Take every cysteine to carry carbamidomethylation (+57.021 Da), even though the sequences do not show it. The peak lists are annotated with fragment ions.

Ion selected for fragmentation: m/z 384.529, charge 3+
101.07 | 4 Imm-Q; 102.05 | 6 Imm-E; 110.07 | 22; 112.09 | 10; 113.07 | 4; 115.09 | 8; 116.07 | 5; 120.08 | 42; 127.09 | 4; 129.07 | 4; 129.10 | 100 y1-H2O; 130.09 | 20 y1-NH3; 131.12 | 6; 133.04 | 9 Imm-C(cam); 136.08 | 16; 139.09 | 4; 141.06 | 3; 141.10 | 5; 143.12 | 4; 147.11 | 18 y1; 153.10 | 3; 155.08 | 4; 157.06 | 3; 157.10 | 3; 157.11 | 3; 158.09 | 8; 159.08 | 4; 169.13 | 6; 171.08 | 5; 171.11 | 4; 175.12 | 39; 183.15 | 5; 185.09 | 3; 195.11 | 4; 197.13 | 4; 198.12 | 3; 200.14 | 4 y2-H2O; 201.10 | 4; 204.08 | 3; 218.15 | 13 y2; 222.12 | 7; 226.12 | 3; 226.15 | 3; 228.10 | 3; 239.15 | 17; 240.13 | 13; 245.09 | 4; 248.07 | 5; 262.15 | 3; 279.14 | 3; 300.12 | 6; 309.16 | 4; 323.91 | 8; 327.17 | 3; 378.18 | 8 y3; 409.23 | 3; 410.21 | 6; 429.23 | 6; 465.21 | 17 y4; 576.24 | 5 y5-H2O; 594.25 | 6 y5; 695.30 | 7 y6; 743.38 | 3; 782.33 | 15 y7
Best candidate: LQKSTESCAK
Estimated probability: 99%
Modifications: only the fixed ones | Chemical formula: C46H82N14O18S | Monoisotopic mass: 1150.5652 Da | Backbone bonds with an ion: 7 of 9 | Order not fixed by the main ion series: L1-K3

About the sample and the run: Sample conditions: run type: standard. The fragmentation method was HCD. Origin: chemical peptide synthesis.